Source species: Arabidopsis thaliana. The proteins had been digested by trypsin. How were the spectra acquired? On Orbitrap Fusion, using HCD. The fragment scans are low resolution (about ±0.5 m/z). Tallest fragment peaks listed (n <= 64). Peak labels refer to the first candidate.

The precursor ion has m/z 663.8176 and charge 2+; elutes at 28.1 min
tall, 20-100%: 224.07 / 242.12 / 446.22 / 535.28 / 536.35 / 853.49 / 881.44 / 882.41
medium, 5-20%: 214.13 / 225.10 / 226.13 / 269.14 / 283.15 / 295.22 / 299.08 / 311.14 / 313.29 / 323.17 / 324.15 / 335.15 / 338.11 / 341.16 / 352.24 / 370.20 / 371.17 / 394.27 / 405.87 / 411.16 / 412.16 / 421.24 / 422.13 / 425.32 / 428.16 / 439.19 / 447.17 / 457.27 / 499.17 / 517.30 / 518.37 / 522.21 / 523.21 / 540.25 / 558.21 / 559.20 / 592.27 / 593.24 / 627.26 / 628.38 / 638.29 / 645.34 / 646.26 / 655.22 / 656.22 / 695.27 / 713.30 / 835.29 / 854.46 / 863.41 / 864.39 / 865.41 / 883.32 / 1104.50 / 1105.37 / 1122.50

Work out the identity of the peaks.
338.11 → b3
405.87 → b9^2
425.32 → b4
428.16 → y5-H2O
446.22 → y5
447.17 → y5 M+1
499.17 → y6-H2O
517.30 → y6
638.29 → b7-H2O
695.27 → b8-H2O
713.30 → b8
863.41 → b10-H2O
881.44 → b10
882.41 → b10 M+1
1104.50 → b13-H2O
1105.37 → b13-H2O M+1
1122.50 → b13

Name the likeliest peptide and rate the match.
HSISSGSGPAPGSVS 99%

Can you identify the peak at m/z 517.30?
m/z 517.30, ion y6, the last 6 residues (APGSVS), charge 1+.

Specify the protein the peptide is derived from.
Uncharacterized protein (AXX17_At5g23830, A0A178UDV0), residues 13 to 27; the same sequence is also encoded elsewhere (other genes: 1).

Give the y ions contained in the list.
y5 and y6.